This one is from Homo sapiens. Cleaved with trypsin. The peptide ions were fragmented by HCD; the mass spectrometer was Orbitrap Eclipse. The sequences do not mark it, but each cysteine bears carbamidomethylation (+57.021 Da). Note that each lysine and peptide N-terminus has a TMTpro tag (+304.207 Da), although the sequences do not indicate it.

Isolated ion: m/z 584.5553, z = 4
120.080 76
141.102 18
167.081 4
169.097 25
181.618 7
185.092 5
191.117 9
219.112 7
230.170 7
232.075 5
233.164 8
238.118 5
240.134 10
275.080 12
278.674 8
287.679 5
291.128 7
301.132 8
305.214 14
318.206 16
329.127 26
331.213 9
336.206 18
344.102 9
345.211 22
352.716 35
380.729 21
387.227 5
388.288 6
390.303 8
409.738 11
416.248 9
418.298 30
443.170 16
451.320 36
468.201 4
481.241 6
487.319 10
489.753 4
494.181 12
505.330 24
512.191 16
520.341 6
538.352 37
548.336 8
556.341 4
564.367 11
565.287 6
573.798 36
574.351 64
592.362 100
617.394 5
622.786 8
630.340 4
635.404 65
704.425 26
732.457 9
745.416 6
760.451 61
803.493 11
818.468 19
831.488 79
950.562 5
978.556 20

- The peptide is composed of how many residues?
  A total of 16 residues.

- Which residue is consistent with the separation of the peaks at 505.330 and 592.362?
  For a gap of 87.032, the match is serine (S), with residue mass 87.032.

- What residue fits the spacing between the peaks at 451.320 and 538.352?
  A residue mass of 87.032, that of serine (S), matches the observed gap of 87.032.

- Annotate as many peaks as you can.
  imm. F = 120.080, int PA-28 = 141.102, int SP-18 = 167.081, int PA = 169.097, int SP = 185.092, int AF-28 = 191.117, int AF = 219.112, int AC = 232.075, int PAA = 240.134, int CN = 275.080, intact tag = 305.214, y3^2 = 318.206, int PAC = 329.127, y4-98^2 = 352.716, a1 = 390.303, y5-98^2 = 409.738, b1 = 418.298, int PACN = 443.170, y1 = 451.320, b2-18 = 487.319, y6-98^2 = 489.753, b2 = 505.330, y2-18 = 520.341, y2 = 538.352, a3 = 564.367, y8-98^2 = 573.798, b3-18 = 574.351, b3 = 592.362, y3-18 = 617.394, y8^2 = 622.786, y9-98^2 = 630.340, y3 = 635.404, y4-98 = 704.425, a5 = 732.457, b5 = 760.451, a6 = 803.493, y5-98 = 818.468, b6 = 831.488, a7 = 950.562, b7 = 978.556

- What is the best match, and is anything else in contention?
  {"LSSPAAFLPACNS[+79.9663]PSK": "almost certain"}

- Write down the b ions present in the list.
  b1, b2, b3, b5, b6 and b7.

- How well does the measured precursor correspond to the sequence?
  Error in ppm: -0.8 (calculated m/z 584.5558).

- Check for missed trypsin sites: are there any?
  None.

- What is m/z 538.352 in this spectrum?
  You are looking at y2 at m/z 538.352, which corresponds to the last 2 residues (SK), charge 1+.